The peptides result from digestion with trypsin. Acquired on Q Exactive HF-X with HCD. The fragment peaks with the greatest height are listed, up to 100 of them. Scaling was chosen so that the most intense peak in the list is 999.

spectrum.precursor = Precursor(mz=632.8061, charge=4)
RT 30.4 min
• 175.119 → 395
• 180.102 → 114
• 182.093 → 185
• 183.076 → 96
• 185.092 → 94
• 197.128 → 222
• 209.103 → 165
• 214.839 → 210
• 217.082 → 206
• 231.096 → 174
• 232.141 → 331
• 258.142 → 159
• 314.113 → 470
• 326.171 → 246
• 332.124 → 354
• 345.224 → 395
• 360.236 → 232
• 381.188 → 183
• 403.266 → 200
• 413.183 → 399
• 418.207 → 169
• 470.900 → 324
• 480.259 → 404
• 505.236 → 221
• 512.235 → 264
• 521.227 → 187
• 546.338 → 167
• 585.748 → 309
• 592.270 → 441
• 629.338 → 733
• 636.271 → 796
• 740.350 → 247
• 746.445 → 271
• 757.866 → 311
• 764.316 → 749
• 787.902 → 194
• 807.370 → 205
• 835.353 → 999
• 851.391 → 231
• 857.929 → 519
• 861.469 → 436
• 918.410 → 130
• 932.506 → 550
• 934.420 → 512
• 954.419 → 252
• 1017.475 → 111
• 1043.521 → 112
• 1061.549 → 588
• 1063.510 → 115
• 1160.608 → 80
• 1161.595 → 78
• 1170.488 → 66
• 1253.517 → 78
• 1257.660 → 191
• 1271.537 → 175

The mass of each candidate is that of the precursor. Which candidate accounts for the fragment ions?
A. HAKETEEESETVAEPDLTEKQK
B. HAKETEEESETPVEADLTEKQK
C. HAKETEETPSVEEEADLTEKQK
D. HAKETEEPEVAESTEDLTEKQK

HAKETEEESETPVEADLTEKQK, choice B. Matches among the b and y ions: 14 for A, 17 for B, 8 for C and 5 for D.

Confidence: confident
Peaks accounted for:
403.266	y3
746.445	y6
861.469	y7
932.506	y8
1061.549	y9
1160.608	y10
1257.660	y11
629.338	y11(2+)
787.902	y14(2+)
209.103	b2
413.183	b7(2+)
954.419	b8
521.227	b9(2+)
1170.488	b10
585.748	b10(2+)
1271.537	b11
636.271	b11(2+)
258.142	y2-17
1043.521	y9-18
807.370	b7-18
1253.517	b11-18
326.171	int(PVE)
512.235	int(PVEAD)